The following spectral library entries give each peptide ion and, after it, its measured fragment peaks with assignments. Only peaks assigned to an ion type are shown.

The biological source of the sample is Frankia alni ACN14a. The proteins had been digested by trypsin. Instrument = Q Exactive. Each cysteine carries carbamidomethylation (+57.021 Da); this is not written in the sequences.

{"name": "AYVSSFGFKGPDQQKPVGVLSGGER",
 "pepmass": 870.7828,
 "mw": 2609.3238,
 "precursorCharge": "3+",
 "ions": [[207.1130, 291, "a2"], [235.1078, 389, "b2"], [334.1757, 81, "b3"], [485.7703, 44, "y10²⁺"], [505.2362, 62, "y5"], [549.8166, 44, "y11²⁺"], [618.3203, 74, "y6"], [759.7294, 40, "y22³⁺"], [774.4113, 161, "y8"], [812.4265, 109, "y16²⁺"], [873.4800, 58, "y9"], [876.4769, 77, "y17²⁺"], [970.5314, 999, "y10"], [978.5211, 145, "y19²⁺"], [1052.0514, 77, "y20²⁺"], [1095.5702, 71, "y21²⁺"], [1098.6288, 70, "y11"], [1139.0924, 200, "y22²⁺"], [1256.5957, 46, "b12"], [1623.8325, 51, "y16"]]}
How sure: 99%

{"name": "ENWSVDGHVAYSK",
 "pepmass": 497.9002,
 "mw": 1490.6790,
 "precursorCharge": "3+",
 "ions": [[110.0717, 426, "imm. H"], [129.1025, 338, "y1-H2O"], [130.0862, 188, "y1-NH3"], [136.0758, 134, "imm. Y"], [147.1128, 283, "y1"], [159.0915, 999, "imm. W"], [159.1125, 500, "internal-SV-CO"], [187.1072, 209, "internal-SV"], [195.0882, 110, "internal-GH"], [226.0823, 430, "b2-H2O"], [234.1453, 327, "y2"], [244.0923, 136, "b2"], [310.1142, 156, "internal-DGH"], [381.1993, 235, "y7²⁺"], [397.2082, 147, "y3"], [438.7140, 381, "y8²⁺"], [468.2455, 271, "y4"], [488.2489, 182, "y9²⁺"], [531.7640, 233, "y10²⁺"], [567.3127, 227, "y5"], [761.3999, 200, "y7"], [876.4238, 297, "y8"]]}
How sure: 99%

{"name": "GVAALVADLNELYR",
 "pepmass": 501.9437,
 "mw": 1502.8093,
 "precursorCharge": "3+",
 "ions": [[115.0871, 62, "internal-AA-CO"], [129.1025, 999, "a2"], [136.0759, 103, "imm. Y"], [143.0818, 101, "internal-AA"], [143.1182, 82, "internal-VA-CO"], [157.0973, 452, "b2"], [157.1337, 104, "internal-AL-CO"], [171.1129, 74, "internal-VA"], [175.1192, 352, "y1"], [185.1288, 132, "internal-AL"], [185.1649, 180, "internal-LV-CO"], [213.1602, 111, "internal-LV"], [228.1346, 389, "b3"], [244.0935, 66, "internal-NE"], [256.1655, 291, "internal-AAL"], [271.1771, 63, "a4"], [284.1974, 60, "internal-ALV"], [286.1395, 59, "internal-VAD"], [299.1716, 201, "b4"], [321.1567, 75, "y2-NH3"], [338.1823, 327, "y2"], [355.2339, 68, "internal-VAAL"], [384.2610, 100, "a5"], [412.2545, 163, "b5"], [451.2675, 319, "y3"], [511.3252, 75, "b6"], [580.3091, 321, "y4"], [677.3250, 131, "y5-NH3"], [694.3533, 486, "y5"], [790.4076, 68, "y6-NH3"], [807.4363, 204, "y6"], [905.4324, 60, "y7-NH3"], [922.4645, 260, "y7"], [976.4760, 97, "y8-NH3"], [993.5012, 426, "y8"], [1092.5746, 125, "y9"]]}
How sure: 99%

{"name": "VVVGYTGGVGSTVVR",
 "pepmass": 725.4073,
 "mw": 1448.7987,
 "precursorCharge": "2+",
 "ions": [[136.0759, 334, "imm. Y"], [171.1493, 783, "a2"], [175.1189, 140, "y1"], [193.0969, 40, "internal-GY-CO"], [199.1442, 999, "b2"], [221.0920, 49, "internal-GY"], [256.1656, 123, "internal-VVG"], [274.1866, 41, "y2"], [298.2126, 75, "b3"], [304.1283, 36, "internal-GYT-H2O"], [320.1596, 170, "internal-VGY"], [322.1389, 66, "internal-GYT"], [327.2383, 43, "a4"], [355.2337, 136, "b4"], [419.2288, 125, "internal-VVGY"], [421.2084, 56, "internal-VGYT"], [474.3029, 49, "y4"], [561.3363, 68, "y5"], [567.7990, 69, "y12-H2O²⁺"], [617.3305, 73, "y13-H2O²⁺"], [618.3568, 456, "y6"], [717.4268, 131, "y7"], [774.4460, 237, "y8"], [831.4682, 847, "y9"], [932.5159, 987, "y10"], [1095.5793, 250, "y11"], [1134.5908, 41, "y12-H2O"], [1152.6018, 806, "y12"], [1251.6693, 447, "y13"]]}
How sure: 99%

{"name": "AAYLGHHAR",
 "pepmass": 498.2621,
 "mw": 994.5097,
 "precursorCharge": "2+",
 "ions": [[86.0970, 31, "imm. L/I"], [110.0718, 239, "imm. H"], [115.0871, 171, "a2"], [136.0759, 999, "imm. Y"], [143.0817, 93, "b2"], [175.1191, 212, "y1"], [195.0869, 24, "internal-GH"], [246.1565, 89, "y2"], [249.1605, 89, "internal-YL-CO"], [260.6404, 86, "y4²⁺"], [277.1562, 23, "internal-YL"], [289.1523, 108, "y5²⁺"], [306.1450, 195, "b3"], [345.6946, 145, "y6²⁺"], [383.2144, 119, "y3"], [427.2285, 167, "y7²⁺"], [462.7445, 87, "y8²⁺"], [489.7498, 28, "precursor-NH3²⁺"], [520.2729, 113, "y4"], [560.2702, 35, "y5-NH3"], [577.2963, 618, "y5"], [690.3795, 277, "y6"], [853.4446, 108, "y7"]]}
How sure: 99%

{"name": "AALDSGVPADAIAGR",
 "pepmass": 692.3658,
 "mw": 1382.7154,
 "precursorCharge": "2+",
 "ions": [[115.0870, 50, "a2"], [143.0818, 92, "b2"], [175.1189, 54, "y1"], [197.1285, 30, "internal-VP"], [229.1180, 34, "internal-LD"], [232.1401, 30, "y2"], [244.1292, 39, "internal-SGV"], [256.1656, 43, "b3"], [300.1553, 32, "internal-ALD"], [303.1775, 31, "y3"], [316.1501, 21, "internal-LDS"], [355.1606, 40, "internal-PADA"], [359.1547, 30, "internal-DSGV"], [371.1919, 49, "b4"], [385.7122, 43, "y8²⁺"], [468.2460, 21, "internal-PADAI"], [487.3008, 140, "y5"], [515.2452, 53, "b6"], [586.3209, 29, "a7"], [596.3034, 23, "b7-H2O"], [602.3259, 21, "y6"], [614.3163, 34, "b7"], [753.3906, 22, "y8-NH3"], [770.4161, 999, "y8"], [869.4864, 49, "y9"], [926.5054, 123, "y10"], [1013.5387, 135, "y11"], [1128.5653, 122, "y12"]]}
How sure: 99%